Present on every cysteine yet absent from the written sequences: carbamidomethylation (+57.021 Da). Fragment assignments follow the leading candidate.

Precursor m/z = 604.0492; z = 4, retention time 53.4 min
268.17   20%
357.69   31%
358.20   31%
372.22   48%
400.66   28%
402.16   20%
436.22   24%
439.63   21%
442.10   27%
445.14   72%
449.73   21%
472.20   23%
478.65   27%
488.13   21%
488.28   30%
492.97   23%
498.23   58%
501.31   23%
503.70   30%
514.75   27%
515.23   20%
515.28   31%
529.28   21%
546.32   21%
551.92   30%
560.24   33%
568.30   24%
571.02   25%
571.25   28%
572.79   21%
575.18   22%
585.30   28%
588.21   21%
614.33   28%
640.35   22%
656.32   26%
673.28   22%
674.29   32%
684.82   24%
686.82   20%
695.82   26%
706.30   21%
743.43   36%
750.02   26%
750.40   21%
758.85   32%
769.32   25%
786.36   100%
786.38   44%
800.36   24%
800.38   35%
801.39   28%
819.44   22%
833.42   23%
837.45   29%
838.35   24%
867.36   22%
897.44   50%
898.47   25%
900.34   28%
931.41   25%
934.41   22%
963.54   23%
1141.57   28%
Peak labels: {"515.23": "y(9)-NH3²⁺", "571.25": "y(10)-H2O²⁺", "614.33": "y(5)", "786.38": "b(6)", "800.38": "y(7)", "931.41": "y(8)", "1141.57": "b(9)"}
Shortlist:
* LMCRPQIIELLDMGETTHQK: 0.90
Mass error: -11.9 ppm | Intensity explained: 11% | Bonds covered: 5 of 19 | Stretches of unproven order: L1-Q6, I7-E9, L10-D12, G14-E15, T16-K20

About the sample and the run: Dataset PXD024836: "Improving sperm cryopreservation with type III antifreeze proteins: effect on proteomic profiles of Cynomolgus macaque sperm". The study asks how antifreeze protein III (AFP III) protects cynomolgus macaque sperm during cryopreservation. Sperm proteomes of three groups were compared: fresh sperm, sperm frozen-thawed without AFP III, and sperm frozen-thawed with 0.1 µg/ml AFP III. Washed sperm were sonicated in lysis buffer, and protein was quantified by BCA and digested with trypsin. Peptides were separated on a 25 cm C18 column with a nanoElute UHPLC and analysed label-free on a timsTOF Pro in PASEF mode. Experimental condition: organism: Macaca fascicularis; material: sperm. Digest: trypsin. The experiment used timsTOF Pro as its mass spectrometer.